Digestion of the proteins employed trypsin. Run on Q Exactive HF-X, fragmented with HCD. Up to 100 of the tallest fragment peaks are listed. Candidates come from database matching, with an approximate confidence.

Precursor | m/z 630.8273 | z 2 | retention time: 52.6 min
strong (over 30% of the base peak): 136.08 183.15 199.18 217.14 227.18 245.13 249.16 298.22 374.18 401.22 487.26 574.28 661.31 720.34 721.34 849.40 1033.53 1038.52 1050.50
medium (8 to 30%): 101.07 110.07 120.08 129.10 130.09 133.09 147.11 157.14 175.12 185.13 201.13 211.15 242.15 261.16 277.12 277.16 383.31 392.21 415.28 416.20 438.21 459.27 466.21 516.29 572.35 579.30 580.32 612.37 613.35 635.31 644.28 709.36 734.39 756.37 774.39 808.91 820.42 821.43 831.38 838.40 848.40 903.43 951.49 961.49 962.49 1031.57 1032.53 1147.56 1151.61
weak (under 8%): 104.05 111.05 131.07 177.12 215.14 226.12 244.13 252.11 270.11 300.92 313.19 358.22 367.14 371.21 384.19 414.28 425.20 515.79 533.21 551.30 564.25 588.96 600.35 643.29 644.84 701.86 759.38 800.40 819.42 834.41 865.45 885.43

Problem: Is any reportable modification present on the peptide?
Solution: No modifications to list.

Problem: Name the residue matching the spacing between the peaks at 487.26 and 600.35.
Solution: The spacing of 113.09 matches leucine or isoleucine (L/I), whose residue mass is 113.08.

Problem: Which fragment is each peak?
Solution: y1 +K 147.11, y2 +N 261.16, y3 +M 392.21, y5 +GD 564.25, y6 +P 661.31, y7 +L 774.39, y8 +E 903.43, y9 +F 1050.50, y10 +P 1147.56, y10^2+ 574.28, b2 +IP 211.15, b3 +F 358.22, b4 +E 487.26, b5 +L 600.35, y1-H2O 129.10, y1-NH3 130.09, y2-NH3 244.13, y6-H2O 643.29, y6-NH3 644.28, y8-H2O 885.43, a2 183.15, a4 459.27, a5 572.35, PGD internal 270.11, PFE internal 374.18, imm(M) 104.05, imm(F) 120.08

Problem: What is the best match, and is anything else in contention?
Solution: IPFELPGDMNK
How sure: confident, 99%
Next best: none in contention
Probable co-eluting peptide: LLAIQGFDPER [z=2] - y1 175.12, b2 227.18, b3 298.22, y3 401.22, y6 720.34, y7 848.40, y8 961.49, y9 1032.53